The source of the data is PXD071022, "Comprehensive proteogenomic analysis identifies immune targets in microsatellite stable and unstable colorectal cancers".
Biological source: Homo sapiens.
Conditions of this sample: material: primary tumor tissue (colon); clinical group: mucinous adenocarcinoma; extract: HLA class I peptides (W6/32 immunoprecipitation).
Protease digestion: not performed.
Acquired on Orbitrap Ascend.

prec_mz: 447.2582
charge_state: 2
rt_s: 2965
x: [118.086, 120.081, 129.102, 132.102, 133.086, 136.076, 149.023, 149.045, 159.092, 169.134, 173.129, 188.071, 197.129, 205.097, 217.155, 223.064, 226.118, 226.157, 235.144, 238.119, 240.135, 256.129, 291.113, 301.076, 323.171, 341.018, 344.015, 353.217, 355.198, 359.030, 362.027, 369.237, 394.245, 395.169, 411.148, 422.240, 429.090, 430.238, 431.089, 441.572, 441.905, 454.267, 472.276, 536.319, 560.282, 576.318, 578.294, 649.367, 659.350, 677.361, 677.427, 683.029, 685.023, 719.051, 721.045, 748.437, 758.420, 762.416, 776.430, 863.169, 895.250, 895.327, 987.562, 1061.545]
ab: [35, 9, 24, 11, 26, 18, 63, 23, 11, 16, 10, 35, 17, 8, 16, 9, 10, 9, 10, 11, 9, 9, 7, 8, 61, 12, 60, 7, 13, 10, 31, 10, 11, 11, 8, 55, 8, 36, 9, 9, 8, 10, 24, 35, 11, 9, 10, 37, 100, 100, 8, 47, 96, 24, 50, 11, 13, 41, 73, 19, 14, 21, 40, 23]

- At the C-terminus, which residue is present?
  Valine, symbol V.

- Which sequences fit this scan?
  VPPQPGTVV
Conf.: confident, 99%

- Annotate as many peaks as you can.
  y1 at 118.086 | y2 at 217.155 | y5 at 472.276 | b2 at 197.129 | b4 at 422.240 | b6 at 576.318 | b7 at 677.361 | b8 at 776.430 | y5-H2O at 454.267 | b7-H2O at 659.350 | b8-H2O at 758.420 | a2 at 169.134 | a4 at 394.245 | a7 at 649.367 | a8 at 748.437 | int(PGT-H2O) at 238.119 | int(PGT) at 256.129 | int(PPQ) at 323.171 | int(PGTV) at 355.198 | int(PPQPGT) at 578.294

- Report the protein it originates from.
  Epithelial splicing regulatory protein 1 (ESRP1, Q6NXG1), residues 627 to 635.